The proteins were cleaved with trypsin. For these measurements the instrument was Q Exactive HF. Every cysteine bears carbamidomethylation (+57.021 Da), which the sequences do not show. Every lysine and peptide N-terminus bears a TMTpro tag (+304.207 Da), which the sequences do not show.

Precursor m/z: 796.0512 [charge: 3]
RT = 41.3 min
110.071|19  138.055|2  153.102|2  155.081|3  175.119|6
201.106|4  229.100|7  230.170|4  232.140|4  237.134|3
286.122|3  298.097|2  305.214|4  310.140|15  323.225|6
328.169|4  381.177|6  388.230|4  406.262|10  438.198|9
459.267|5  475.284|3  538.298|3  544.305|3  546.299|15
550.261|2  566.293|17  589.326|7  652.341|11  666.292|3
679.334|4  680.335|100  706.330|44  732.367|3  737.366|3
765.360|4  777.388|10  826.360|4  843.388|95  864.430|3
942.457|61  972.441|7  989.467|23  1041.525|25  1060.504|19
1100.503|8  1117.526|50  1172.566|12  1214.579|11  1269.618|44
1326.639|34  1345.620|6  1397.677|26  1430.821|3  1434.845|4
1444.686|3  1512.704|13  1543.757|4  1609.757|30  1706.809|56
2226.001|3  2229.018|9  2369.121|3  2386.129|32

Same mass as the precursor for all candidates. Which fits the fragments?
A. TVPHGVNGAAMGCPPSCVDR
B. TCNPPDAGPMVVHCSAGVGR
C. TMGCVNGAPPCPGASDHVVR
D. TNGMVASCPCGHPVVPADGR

Which one? B, TCNPPDAGPMVVHCSAGVGR. b and y ions with a match: 2 for A, 27 for B, 2 for C and 3 for D.

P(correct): 0.99
Labelled peaks:
b3	680.335
y8	843.388
y9	942.457
y17	1706.809
b8	1117.526
y7	706.330
y12	1269.618
y13	1326.639
p	2386.129
y16	1609.757
y14	1397.677
y10	1041.525
b6	989.467
imm. H	110.071
b7	1060.504
b2	566.293
y6	546.299
internal PPD	310.140
y15	1512.704
y11	1172.566
b9	1214.579
a3	652.341
b1	406.262
b4	777.388
internal PPDAG	438.198
b8-NH3	1100.503
b6-NH3	972.441
internal PM	229.100
internal PPDA	381.177
y1	175.119
b10	1345.620
y5	459.267
internal PM-CO	201.106
y4	388.230
y2	232.140
y8-NH3	826.360
b12	1543.757
internal PMV	328.169
whole tag	305.214
internal VH	237.134
internal GP	155.081
a2	538.298
b11	1444.686
internal GPM	286.122
internal HC	298.097